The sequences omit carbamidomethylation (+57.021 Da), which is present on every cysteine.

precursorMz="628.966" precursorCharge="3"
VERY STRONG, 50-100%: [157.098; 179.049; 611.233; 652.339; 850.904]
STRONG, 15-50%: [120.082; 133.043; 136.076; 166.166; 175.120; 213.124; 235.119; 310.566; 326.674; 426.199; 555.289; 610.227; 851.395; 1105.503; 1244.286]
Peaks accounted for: y1 = 175.120, y5 = 555.289, y6 = 652.339, y6 2+ = 326.674, y14 2+ = 850.904, b9 = 1105.503, a2 = 157.098, imm(Y) = 136.076
Rank 1: SPYDRPPYEQPPPGER (probable)
Calculated mass: 1883.8802 Da
Bonds covered: 5 of 15
Observed mass: 1883.876 Da
Order not fixed by the main ion series: S1-P2, Y3-E9, P12-E15

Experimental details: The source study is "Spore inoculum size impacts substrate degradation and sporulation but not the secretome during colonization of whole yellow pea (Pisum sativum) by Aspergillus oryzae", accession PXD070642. Organisms in this study: Lathyrus oleraceus and Aspergillus oryzae RIB40. Sample details: material: aqueous extract of colonized pea; time: 7 days; medium: whole yellow pea (solid-state fermentation). The sample was digested using trypsin. MS/MS acquired on Orbitrap Exploris 480.